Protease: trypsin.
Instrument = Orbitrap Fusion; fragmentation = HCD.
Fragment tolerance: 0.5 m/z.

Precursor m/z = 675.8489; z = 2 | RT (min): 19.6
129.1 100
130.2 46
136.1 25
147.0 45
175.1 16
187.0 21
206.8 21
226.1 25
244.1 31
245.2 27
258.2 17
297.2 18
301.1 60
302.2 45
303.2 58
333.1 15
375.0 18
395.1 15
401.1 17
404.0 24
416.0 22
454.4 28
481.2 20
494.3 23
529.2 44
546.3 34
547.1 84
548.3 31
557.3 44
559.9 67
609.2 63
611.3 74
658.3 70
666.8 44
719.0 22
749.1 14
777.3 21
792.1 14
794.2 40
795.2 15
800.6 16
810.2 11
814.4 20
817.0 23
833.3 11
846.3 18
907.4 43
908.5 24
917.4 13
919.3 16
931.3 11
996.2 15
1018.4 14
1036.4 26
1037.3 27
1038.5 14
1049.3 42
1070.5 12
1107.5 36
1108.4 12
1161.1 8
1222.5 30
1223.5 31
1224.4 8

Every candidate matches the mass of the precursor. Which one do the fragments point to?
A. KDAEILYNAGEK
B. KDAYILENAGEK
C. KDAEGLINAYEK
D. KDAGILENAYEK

Best fit: A
Matched b and y ions per candidate: 13 for A, 9 for B, 7 for C and 5 for D.

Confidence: 99%
Fragment matches:
129.1  y1-H2O
136.1  imm(Y)
147.0  y1
226.1  b2-H2O
244.1  b2
258.2  y2-H2O
297.2  b3-H2O
333.1  y3
454.4  y8++
557.3  b5
666.8  precursor-H2O++
777.3  y7-NH3
794.2  y7
795.2  y7 isotope
833.3  b7
907.4  y8
908.5  y8 isotope
1018.4  b9
1036.4  y9
1107.5  y10
1108.4  y10 isotope
1222.5  y11